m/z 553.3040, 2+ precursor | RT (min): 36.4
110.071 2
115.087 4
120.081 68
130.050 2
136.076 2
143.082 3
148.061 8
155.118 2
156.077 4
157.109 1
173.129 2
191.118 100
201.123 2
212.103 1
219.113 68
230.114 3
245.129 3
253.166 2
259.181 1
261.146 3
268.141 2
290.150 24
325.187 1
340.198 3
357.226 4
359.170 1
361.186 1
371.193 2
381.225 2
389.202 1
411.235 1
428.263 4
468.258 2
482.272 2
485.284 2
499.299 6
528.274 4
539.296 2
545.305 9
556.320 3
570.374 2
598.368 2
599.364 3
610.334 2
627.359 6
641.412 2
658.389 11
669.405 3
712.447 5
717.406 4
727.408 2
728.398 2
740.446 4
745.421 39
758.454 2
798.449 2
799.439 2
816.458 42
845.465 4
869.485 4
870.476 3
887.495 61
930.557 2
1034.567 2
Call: AFAASLRQLE (prob. 0.99)
Chemical formula: C49H80N14O15
Precursor error: +0.6 ppm
Intensity explained: 87%
Cleavages seen: 9 of 9
Residues the ladder does not order: none
Peak assignments: 191.118: a2, 219.113: b2, 120.081: imm F, 887.495: y8, 816.458: y7, 745.421: y6, 290.150: b3, 658.389: y5, 545.305: y4, 148.061: y1, 528.274: y4-17, 357.226: SLR internal, 845.465: b8, 717.406: b7, 869.485: y8-18, 115.087: AA-28 internal, 428.263: ASLR internal, 143.082: AA internal, 870.476: y8-17, 261.146: y2, 230.114: AAS internal, 371.193: y3-18, 798.449: y7-18, 728.398: y6-17, 173.129: SL-28 internal, 130.050: y1-18, 799.439: y7-17, 485.284: SLRQ internal, 201.123: SL internal, 727.408: y6-18, 1034.567: y9, 389.202: y3, 212.103: AAS-18 internal, 361.186: b4

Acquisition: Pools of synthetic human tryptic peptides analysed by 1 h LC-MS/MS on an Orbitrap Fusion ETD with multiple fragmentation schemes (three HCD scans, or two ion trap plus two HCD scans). Sample details: run type: standard. Ion dissociation was performed by HCD. Sample: chemically synthesised peptides.